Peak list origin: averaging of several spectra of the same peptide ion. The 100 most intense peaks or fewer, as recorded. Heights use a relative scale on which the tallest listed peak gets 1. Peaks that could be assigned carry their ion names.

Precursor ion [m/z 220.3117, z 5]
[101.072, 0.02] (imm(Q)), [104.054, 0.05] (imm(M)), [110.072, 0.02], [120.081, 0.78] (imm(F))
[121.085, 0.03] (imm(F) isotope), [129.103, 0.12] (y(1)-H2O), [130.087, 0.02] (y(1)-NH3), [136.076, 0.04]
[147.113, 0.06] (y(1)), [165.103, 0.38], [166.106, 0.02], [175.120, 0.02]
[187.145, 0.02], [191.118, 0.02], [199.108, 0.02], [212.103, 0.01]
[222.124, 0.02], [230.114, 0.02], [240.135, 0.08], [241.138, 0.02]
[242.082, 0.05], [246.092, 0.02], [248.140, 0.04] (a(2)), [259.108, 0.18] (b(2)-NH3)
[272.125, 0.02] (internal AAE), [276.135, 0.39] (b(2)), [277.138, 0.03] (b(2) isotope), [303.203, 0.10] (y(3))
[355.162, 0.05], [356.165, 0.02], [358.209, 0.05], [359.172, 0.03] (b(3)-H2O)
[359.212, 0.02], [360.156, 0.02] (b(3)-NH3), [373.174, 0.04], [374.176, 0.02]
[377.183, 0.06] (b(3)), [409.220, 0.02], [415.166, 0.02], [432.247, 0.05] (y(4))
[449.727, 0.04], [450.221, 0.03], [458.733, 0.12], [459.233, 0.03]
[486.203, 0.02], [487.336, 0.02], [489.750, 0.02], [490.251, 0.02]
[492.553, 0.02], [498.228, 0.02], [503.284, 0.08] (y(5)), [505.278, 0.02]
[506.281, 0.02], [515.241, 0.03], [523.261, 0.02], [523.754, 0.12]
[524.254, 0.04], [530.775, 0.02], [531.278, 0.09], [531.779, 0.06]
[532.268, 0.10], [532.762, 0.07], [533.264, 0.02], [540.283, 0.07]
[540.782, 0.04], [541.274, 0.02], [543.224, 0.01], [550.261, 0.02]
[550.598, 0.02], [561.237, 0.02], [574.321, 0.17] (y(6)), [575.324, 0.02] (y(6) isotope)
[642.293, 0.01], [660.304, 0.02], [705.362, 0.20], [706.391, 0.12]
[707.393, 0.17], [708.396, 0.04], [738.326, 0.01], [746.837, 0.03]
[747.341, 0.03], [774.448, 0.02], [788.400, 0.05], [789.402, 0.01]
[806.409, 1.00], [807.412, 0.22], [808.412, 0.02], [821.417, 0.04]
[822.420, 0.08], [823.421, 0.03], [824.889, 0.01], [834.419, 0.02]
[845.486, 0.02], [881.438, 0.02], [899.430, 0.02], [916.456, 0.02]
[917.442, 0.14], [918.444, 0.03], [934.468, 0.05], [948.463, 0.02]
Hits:
#1 FQTM(+15.99)AAEGVK (prob. 0.99)
Mods: oxidation on M4
Calculated monoisotopic mass: 1096.5223 Da
Intensity explained: 33%
Cleavages seen: 7 of 9

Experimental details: The origin of the sample is Escherichia coli. Fragmentation was carried out by HCD.